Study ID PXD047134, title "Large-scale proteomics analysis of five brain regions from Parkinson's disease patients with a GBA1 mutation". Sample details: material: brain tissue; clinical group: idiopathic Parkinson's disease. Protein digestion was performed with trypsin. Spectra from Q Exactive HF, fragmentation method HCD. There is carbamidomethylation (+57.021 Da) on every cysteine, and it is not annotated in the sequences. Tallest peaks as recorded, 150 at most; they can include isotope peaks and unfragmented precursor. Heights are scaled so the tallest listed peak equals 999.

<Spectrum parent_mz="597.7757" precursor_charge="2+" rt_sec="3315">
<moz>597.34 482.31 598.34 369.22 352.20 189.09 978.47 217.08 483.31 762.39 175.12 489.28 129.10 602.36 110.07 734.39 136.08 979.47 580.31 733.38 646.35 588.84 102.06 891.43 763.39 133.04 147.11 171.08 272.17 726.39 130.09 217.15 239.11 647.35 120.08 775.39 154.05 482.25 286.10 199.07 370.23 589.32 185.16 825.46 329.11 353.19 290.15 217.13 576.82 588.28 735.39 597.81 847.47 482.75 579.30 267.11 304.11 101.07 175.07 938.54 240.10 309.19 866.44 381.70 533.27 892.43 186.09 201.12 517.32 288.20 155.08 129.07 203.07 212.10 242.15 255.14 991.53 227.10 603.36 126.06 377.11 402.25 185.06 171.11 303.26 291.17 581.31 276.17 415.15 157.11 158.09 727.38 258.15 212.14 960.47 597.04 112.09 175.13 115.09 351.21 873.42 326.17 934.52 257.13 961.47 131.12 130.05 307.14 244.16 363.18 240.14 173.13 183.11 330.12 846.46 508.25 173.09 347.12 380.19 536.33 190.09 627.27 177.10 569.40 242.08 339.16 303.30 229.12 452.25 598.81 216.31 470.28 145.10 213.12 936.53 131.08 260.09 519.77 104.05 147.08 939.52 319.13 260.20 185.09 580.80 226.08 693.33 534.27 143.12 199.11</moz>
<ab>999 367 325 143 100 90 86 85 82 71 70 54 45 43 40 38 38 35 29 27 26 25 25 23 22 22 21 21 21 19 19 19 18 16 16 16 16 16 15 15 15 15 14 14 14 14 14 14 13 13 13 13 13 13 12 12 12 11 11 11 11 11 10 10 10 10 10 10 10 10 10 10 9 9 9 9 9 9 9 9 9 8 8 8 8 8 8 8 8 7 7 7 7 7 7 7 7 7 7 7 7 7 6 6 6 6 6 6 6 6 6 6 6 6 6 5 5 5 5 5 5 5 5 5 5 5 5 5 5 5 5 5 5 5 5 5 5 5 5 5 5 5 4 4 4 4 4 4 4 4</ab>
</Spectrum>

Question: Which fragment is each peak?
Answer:
m/z 102.06: Imm-E
m/z 112.09: Imm-R-NH3
m/z 133.04: Imm-C(cam)
m/z 157.11: y1-H2O
m/z 158.09: y1-NH3
m/z 175.12: y1
m/z 189.09: a2
m/z 190.09: a2 isotope
m/z 199.07: b2-H2O
m/z 217.08: b2
m/z 286.10: b3-H2O
m/z 288.20: y2
m/z 304.11: b3
m/z 377.11: internal SEC
m/z 381.70: y6(2+)
m/z 402.25: y3
m/z 415.15: b4-H2O
m/z 489.28: y4
m/z 602.36: y5
m/z 603.36: y5 isotope
m/z 762.39: y6
m/z 763.39: y6 isotope
m/z 873.42: y7-H2O
m/z 891.43: y7
m/z 892.43: y7 isotope
m/z 978.47: y8
m/z 979.47: y8 isotope

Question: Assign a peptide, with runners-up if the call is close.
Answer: SESECLSNIR [0.99]

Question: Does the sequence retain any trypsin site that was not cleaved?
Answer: There are none.

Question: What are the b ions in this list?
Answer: b2 and b3.